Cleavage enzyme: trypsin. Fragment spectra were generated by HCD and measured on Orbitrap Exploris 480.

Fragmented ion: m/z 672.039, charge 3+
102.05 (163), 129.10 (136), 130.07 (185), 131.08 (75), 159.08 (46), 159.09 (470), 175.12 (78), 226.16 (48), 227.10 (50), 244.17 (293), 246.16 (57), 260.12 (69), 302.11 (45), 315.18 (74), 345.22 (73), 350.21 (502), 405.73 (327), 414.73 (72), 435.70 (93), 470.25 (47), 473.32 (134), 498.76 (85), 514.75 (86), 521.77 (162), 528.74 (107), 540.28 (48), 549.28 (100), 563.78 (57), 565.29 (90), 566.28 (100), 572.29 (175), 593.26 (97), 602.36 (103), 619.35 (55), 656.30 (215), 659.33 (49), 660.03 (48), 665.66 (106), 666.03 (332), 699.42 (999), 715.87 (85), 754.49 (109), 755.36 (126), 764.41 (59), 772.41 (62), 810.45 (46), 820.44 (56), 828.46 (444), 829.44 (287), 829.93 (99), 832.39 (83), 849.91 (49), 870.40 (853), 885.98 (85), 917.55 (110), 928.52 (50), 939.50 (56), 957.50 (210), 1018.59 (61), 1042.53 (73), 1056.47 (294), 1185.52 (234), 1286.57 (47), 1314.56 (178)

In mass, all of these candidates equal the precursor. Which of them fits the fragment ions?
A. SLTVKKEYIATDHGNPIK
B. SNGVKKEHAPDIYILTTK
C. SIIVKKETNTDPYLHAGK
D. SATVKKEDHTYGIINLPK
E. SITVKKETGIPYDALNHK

SATVKKEDHTYGIINLPK, choice D. Series b and y, matched ions: 2 for A, 0 for B, 0 for C, 15 for D and 0 for E.

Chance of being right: 0.99
What each peak is: 244.17 is y2 | 754.49 is y7 | 917.55 is y8 | 1018.59 is y9 | 764.41 is y13^2 | 828.46 is y14^2 | 928.52 is y16^2 | 619.35 is y16^3 | 159.08 is b2 | 260.12 is b3 | 498.76 is b9^2 | 549.28 is b10^2 | 659.33 is b12^2 | 715.87 is b13^2 | 772.41 is b14^2 | 885.98 is b16^2 | 129.10 is y1-18 | 226.16 is y2-18 | 540.28 is b10-18^2 | 820.44 is b15-18^2 | 131.08 is a2 | 666.03 is precursor-18^3 | 102.05 is immonium E
Looks chimeric with: TGRPEDVDWEEPEKVAR/3 at m/z 671.66, with 175.12 is y1 | 246.16 is y2 | 315.18 is b3 | 345.22 is y3 | 473.32 is y4 | 602.36 is y5 | 656.30 is b6 | 699.42 is y6 | 870.40 is b8 | 957.50 is y8 | 1056.47 is b9 | 1185.52 is b10 | 1314.56 is b11